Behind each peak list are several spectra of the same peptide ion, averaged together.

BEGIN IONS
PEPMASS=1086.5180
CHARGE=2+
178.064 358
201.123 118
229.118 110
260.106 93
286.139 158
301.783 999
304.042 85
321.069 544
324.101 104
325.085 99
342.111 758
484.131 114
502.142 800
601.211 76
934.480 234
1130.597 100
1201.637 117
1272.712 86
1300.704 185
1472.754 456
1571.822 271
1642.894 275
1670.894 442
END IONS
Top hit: VEGMTFLRPVAVGDVVC[Carbamidomethyl]C[Carbamidomethyl]Y, 99%
Molecular formula: C95H150N24O28S3
Share of listed intensity explained: 77%
Bond coverage: 10 of 18
Protein match: Acyl-CoA thioester hydrolase YciA (yciA, P0A8Z0)
Location: 59-77
Species: Escherichia coli
Stretches of unproven order: V1-E2, M4-R8, P9-V10, G13-D14, C18-Y19
Identified fragments: 502.142 (y3+), 342.111 (y2+), 321.069 (int. C[Carbamidomethyl]C[Carbamidomethyl]), 1472.754 (b14+), 1670.894 (b16+), 1642.894 (a16+), 1571.822 (b15+), 934.480 (b8+), 1300.704 (b12+), 286.139 (b3+), 201.123 (a2+), 1201.637 (b11+), 484.131 (y3-H2O+), 229.118 (b2+), 324.101 (y2-H2O+), 1130.597 (b10+), 260.106 (int. VC[Carbamidomethyl]), 1272.712 (a12+), 601.211 (y4+)

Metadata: The sample was taken from Escherichia coli. The data were collected using HCD fragmentation.